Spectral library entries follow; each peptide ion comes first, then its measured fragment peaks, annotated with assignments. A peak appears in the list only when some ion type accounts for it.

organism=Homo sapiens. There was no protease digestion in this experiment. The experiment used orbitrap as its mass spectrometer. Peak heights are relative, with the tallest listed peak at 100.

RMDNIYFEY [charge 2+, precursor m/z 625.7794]
102.055 13 imm(E)
120.081 69 imm(F)
136.075 93 imm(Y)
182.081 48 y1
249.123 17 int. FE-CO
277.118 22 int. FE
293.112 44 y2-H2O
403.176 17 b3
440.178 2 y3-H2O
458.189 1 y3
500.195 2 b4-NH3
517.216 29 b4
602.306 28 a5
613.275 4 b5-NH3
630.302 76 b5
765.371 41 a6
776.329 2 b6-NH3
793.365 100 b6
912.438 56 a7
923.407 1 b7-NH3
940.437 46 b7
1041.486 21 a8
1069.472 40 b8
Conf.: 99%

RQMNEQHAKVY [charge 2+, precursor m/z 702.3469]
112.087 3 imm(R-NH3)
200.140 21 int. AK
209.103 9 int. HA
228.170 5 int. KV
268.140 2 b2-NH3
281.151 6 y2
285.167 4 b2
299.208 4 int. AKV
337.200 5 int. HAK
409.247 28 y3
416.206 3 b3
480.282 10 y4
553.270 3 b9-H2O(2+)
617.341 4 y5
631.297 4 a5
659.293 33 b5
759.361 5 a6
787.354 100 b6
896.412 17 a7
924.413 84 b7
967.460 23 a8
995.444 67 b8
1123.543 52 b9
1204.605 50 b10-H2O
1222.613 47 b10
1403.689 63 p
Conf.: 99%

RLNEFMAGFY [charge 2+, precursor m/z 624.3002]
120.081 100 imm(F)
136.076 30 imm(Y)
177.102 12 int. GF-CO
182.082 37 y1
205.098 4 int. GF
329.150 8 y2
513.277 5 b4
660.344 10 b5
763.393 8 a6
791.389 13 b6
834.430 10 a7
862.428 10 b7
891.457 10 a8
902.428 1 b8-NH3
919.449 56 b8
1038.521 27 a9
1066.517 7 b9
Conf.: 99%

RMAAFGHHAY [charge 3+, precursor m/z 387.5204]
110.072 65 imm(H)
112.087 2 imm(R-NH3)
120.081 100 imm(F)
136.076 56 imm(Y)
181.109 3 int. HA-CO
182.082 23 y1
195.088 3 int. GH
209.103 14 int. HA
247.131 1 int. HH-CO
253.118 1 y2
260.154 1 a2
275.125 6 int. HH
288.149 6 b2
331.192 9 a3
332.148 8 int. GHH
342.156 4 b3-NH3
359.187 33 b3
366.164 2 y6(2+)
390.178 18 y3
402.229 31 a4
403.183 6 int. GHHA
413.200 1 b4-NH3
430.223 70 b4
479.217 1 int. FGHH
527.236 2 y4
584.258 8 y5
606.319 1 a6
634.314 6 b6
743.379 8 a7
771.371 30 b7
Conf.: 99%

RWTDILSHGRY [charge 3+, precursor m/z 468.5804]
110.072 19 imm(H)
112.087 2 imm(R-NH3)
136.076 24 imm(Y)
173.128 2 int. LS-CO
182.079 4 y1
199.180 2 int. IL-CO
201.124 3 int. LS
225.099 5 int. SH
227.175 3 int. IL
366.691 2 y6(2+)
395.204 21 y3
438.218 2 int. SHGR
444.235 2 b3
515.234 4 y4-NH3
532.264 40 y4
542.234 4 b4-NH3
559.263 100 b4
601.280 6 y5-H2O
619.296 77 y5
655.323 2 b5-NH3
672.346 54 b5
732.382 17 y6
757.435 4 a6
785.430 8 b6
844.465 3 a7
854.453 4 b7-H2O
872.468 5 b7
1403.723 27 p
Conf.: 99%